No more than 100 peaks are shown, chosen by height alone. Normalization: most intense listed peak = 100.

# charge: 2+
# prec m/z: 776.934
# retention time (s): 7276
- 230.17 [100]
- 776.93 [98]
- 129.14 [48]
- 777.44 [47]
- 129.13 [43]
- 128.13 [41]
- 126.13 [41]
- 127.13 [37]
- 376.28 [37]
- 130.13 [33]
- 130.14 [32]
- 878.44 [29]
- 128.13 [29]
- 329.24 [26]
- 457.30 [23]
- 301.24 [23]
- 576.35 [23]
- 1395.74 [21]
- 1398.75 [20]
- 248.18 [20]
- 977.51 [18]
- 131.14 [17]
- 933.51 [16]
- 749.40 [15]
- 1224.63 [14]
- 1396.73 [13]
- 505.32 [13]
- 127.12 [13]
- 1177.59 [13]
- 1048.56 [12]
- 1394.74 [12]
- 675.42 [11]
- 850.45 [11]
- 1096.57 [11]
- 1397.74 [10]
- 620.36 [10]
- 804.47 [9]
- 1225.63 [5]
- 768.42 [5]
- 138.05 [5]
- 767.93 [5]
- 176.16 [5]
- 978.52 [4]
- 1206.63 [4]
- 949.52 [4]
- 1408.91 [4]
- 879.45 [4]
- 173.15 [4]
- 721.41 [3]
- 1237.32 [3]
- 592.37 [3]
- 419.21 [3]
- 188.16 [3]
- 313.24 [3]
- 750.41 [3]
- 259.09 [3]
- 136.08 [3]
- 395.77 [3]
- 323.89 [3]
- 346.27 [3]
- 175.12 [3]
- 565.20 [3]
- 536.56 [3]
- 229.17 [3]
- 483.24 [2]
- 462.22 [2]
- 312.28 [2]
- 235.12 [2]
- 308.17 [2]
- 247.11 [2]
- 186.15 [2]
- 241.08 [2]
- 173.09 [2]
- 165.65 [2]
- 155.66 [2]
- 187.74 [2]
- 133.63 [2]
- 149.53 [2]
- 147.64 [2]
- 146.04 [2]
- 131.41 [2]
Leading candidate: (+229.16)-VQYEEVAEK(+229.16)
Reliability: 0.99
Chemical formula: C64[13C]8H115N13[15N]2O22; Bond coverage: 8 of 8; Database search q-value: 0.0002; From protein: Vacuolar protein sorting-associated protein 52 homolog (VPS52, Q8N1B4); Organism: Homo sapiens; Neutral mass: 1551.853 Da
Marked peaks:
230.17 → whole tag
776.93 → prec^2
129.14 → tag reporter
777.44 → prec^2 13C
129.13 → tag reporter
128.13 → tag reporter
126.13 → tag reporter
127.13 → tag reporter
376.28 → y1
130.13 → tag reporter
130.14 → tag reporter
878.44 → b5
128.13 → tag reporter
329.24 → b1
457.30 → b2
301.24 → a1
576.35 → y3
977.51 → b6
131.14 → tag reporter
933.51 → y6
749.40 → b4
1224.63 → y8
505.32 → y2
127.12 → tag reporter
1177.59 → b8
1048.56 → b7
675.42 → y4
850.45 → a5
1096.57 → y7
620.36 → b3
804.47 → y5
1225.63 → y8 13C
768.42 → prec-NH3^2
767.93 → prec-H2O^2
978.52 → b6 13C
1206.63 → y8-H2O
949.52 → a6
879.45 → b5 13C
721.41 → a4
592.37 → a3
750.41 → b4 13C
259.09 → internal EE
136.08 → imm(Y)
241.08 → internal EE-H2O

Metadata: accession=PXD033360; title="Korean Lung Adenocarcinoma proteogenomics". The sample comes from Homo sapiens. The sample: material: lung tissue; clinical group: never-smoker lung adenocarcinoma without EGFR or ALK alteration; extract: tryptic peptides, high-pH reversed-phase fraction, global proteome; fraction: 24. The proteins were cleaved with trypsin. Mass spectrometer Q Exactive, fragmentation HCD.